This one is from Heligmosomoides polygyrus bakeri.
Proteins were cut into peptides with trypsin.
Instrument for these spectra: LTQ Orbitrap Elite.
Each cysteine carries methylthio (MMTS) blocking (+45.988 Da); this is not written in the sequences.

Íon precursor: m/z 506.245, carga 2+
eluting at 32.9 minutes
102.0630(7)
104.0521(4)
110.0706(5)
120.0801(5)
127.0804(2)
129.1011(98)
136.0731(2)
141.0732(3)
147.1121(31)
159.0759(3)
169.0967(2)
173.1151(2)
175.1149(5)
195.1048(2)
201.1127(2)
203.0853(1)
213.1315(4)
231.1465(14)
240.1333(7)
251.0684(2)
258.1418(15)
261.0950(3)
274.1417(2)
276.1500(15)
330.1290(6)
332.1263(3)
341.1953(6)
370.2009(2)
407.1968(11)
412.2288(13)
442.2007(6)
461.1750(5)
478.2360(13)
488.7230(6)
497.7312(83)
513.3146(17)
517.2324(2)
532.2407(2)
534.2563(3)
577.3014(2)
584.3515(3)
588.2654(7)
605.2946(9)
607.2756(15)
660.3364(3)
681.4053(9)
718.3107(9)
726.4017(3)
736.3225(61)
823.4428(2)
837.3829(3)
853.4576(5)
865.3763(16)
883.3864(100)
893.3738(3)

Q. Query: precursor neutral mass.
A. Multiplying (m/z − 1.00728) by 2 gives a neutral mass of 1010.475 Da.

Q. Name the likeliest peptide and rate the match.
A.
- KFEEAMEK, 99%

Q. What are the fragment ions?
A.
147.1121	y1
407.1968	y3
478.2360	y4
607.2756	y5
883.3864	y7
442.2007	y7^2
534.2563	b4
605.2946	b5
736.3225	b6
865.3763	b7
129.1011	y1-H2O
258.1418	y2-H2O
517.2324	b4-NH3
588.2654	b5-NH3
577.3014	a5
837.3829	a7
497.7312	parent-NH3^2
203.0853	AM internal
330.1290	EEA internal
332.1263	EAM internal
104.0521	M immonium
120.0801	F immonium

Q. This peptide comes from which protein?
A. F-BAR domain-containing protein (HPBE_LOCUS9834, A0A3P7ZEG5), residues 815 to 822.

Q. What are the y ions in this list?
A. y1, y3, y4, y5 and y7.

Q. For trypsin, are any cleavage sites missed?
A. missed=1; after K1.

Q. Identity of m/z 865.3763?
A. You are looking at b7 at m/z 865.3763, which corresponds to the first 7 residues (KFEEAME), charge 1+.